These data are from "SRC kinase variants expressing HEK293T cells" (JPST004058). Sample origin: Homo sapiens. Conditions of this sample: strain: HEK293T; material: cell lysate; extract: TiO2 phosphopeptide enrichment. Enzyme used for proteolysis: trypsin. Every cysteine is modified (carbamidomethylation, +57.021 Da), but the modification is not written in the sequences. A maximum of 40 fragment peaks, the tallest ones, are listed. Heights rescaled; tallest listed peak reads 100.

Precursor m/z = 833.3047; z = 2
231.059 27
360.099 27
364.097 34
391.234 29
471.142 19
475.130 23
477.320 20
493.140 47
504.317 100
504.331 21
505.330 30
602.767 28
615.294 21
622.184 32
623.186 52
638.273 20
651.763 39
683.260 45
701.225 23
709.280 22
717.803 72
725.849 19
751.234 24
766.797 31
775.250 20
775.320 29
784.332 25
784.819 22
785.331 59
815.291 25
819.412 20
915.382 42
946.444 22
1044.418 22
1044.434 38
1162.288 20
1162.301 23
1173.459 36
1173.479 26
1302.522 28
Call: KYVIS(ph)DEEEEDDD, probability 0.99
Mods: phosphorylation on S5 | Molecular formula: C65H97N14O35P | Theoretical neutral mass: 1664.5978 Da | Backbone bonds with an ion: 8 of 12 | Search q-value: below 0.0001 | From protein: RNA polymerase-associated protein LEO1 (LEO1, Q8WVC0) | Observed mass: 1664.595 Da | Residues whose order the peaks leave open: K1-V3, S5-E7
Matched peaks:
231.059 27 y2-H2O
360.099 27 none
364.097 34 y3
391.234 29 b3
471.142 19 none
475.130 23 y4-H2O
477.320 20 none
493.140 47 y4
504.317 100 b4
504.331 21 none
505.330 30 none
602.767 28 b10-H3PO4^2
615.294 21 none
622.184 32 y5
623.186 52 none
638.273 20 none
651.763 39 b10^2
683.260 45 none
701.225 23 none
709.280 22 b11^2
717.803 72 b12-H3PO4^2
725.849 19 none
751.234 24 y6
766.797 31 b12^2
775.250 20 none
775.320 29 none
784.332 25 p-H3PO4^2
784.819 22 none
785.331 59 none
815.291 25 none
819.412 20 none
915.382 42 b7
946.444 22 b8-H3PO4
1044.418 22 none
1044.434 38 b8
1162.288 20 none
1162.301 23 y9
1173.459 36 none
1173.479 26 b9
1302.522 28 b10